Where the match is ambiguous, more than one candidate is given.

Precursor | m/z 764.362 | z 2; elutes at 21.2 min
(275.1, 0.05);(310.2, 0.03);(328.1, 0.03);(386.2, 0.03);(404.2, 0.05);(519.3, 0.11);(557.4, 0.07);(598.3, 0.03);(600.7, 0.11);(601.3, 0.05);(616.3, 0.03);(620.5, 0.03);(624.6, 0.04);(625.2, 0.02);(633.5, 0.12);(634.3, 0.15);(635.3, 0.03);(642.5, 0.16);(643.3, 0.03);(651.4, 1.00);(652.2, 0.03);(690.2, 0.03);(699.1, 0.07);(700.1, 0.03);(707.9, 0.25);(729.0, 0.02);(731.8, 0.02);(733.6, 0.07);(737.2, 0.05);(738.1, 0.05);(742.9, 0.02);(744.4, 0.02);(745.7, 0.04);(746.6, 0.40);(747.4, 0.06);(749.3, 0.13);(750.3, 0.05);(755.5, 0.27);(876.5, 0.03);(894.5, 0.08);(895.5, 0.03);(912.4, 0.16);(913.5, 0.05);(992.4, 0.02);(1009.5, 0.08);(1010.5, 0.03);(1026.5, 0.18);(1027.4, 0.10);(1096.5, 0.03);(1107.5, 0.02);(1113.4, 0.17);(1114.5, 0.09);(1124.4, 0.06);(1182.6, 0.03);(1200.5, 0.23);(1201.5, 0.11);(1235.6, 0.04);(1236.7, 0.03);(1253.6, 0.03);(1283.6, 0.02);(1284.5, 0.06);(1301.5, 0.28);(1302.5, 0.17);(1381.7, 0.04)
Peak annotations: 275.1 = y2+, 310.2 = b3-H2O+, 328.1 = b3+, 386.2 = y3-H2O+, 404.2 = y3+, 519.3 = y4+, 557.4 = y9++, 598.3 = b6-H2O+, 600.7 = y10++, 634.3 = y5+, 635.3 = y5+ iso1, 642.5 = y11-H2O++, 651.4 = y11++, 707.9 = y12++, 749.3 = y6+, 750.3 = y6+ iso1, 755.5 = p-H2O++, 876.5 = b8-H2O+, 894.5 = b8+, 895.5 = b8+ iso1, 912.4 = y7+, 913.5 = y7+ iso1, 992.4 = b9-NH3+, 1009.5 = b9+, 1010.5 = b9+ iso1, 1026.5 = y8+, 1027.4 = y8+ iso1, 1107.5 = b10-NH3+, 1113.4 = y9+, 1114.5 = y9+ iso1, 1124.4 = b10+, 1182.6 = y10-H2O+, 1200.5 = y10+, 1201.5 = y10+ iso1, 1235.6 = b11-H2O+, 1236.7 = b11-H2O+ iso1, 1253.6 = b11+, 1283.6 = y11-H2O+, 1284.5 = y11-NH3+, 1301.5 = y11+, 1302.5 = y11+ iso1, 1381.7 = b12+
Candidate peptides:
1. LLTSSNYDDDEKK (0.99)
Mods: none
Calculated mass: 1526.7100 Da
Explained intensity: 79%
Backbone bonds with an ion: 12 of 12
Observed mass: 1526.709 Da
Cleavage: one end was not made by the enzyme
Order not shown by the fragments: none

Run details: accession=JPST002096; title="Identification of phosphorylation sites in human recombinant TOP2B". The specimen is from Homo sapiens. Recorded for this sample: strain: HEK293 (protein source); material: recombinant deubiquitinated TOP2B protein, gel band; treatment: none (ERK storage buffer); method: nano C18 LC-MS/MS, LTQ-Orbitrap Velos Pro, CID top-10. Enzyme: trypsin. The spectra were recorded with CID fragmentation. Fragment masses are of low resolution, good to about 0.5 m/z.